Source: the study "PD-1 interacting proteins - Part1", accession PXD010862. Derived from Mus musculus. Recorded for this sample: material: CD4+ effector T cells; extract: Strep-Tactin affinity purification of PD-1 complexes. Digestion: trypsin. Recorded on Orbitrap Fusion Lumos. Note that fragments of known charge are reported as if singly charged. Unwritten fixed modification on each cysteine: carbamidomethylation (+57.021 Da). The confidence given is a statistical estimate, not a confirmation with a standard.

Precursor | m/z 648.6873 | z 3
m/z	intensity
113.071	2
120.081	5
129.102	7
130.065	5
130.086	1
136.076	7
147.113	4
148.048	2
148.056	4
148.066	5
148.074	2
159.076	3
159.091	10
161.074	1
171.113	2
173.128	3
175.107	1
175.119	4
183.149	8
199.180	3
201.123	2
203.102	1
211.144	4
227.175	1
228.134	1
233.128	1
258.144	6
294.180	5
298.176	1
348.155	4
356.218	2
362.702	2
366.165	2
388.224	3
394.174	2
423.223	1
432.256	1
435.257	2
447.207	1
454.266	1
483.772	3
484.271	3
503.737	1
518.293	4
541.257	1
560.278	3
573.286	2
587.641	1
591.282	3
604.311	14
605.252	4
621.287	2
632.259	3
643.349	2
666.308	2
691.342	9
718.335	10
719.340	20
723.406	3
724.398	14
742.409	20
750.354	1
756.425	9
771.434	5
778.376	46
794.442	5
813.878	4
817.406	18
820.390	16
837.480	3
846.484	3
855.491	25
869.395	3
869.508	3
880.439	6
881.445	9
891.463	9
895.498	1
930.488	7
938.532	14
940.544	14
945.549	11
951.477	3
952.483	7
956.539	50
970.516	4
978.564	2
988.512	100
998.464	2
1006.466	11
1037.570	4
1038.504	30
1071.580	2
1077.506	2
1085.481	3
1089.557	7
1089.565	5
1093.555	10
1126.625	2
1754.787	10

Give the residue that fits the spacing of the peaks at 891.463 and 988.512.
Spacing 97.049 -> proline (P), residue mass 97.053.

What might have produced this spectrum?
KGLASPTSITPISSPLCSK
Reliability: 0.99

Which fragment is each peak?
129.102 y1-H2O | 130.086 y1-NH3 | 147.113 y1 | 159.076 internal AS | 171.113 internal GL | 173.128 internal SI-CO | 183.149 internal PI-CO | 201.123 internal SI | 211.144 internal PI | 298.176 internal PIS | 362.702 b8-H2O++ | 394.174 y3 | 518.293 b11-H2O++ | 604.311 y5 | 691.342 y6 | 724.398 b8-H2O | 742.409 b8 | 778.376 y7 | 837.480 b9-H2O | 855.491 b9 | 891.463 y8 | 938.532 b10-H2O | 956.539 b10 | 988.512 y9 | 1089.565 y10

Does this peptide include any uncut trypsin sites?
1 in total, after K1.

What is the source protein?
Supervillin (Svil, Q8K4L3), residues 1177 to 1195.

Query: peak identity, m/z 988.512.
m/z 988.512 is labelled y9, which refers to the last 9 residues (PISSPLCSK), charge 1+.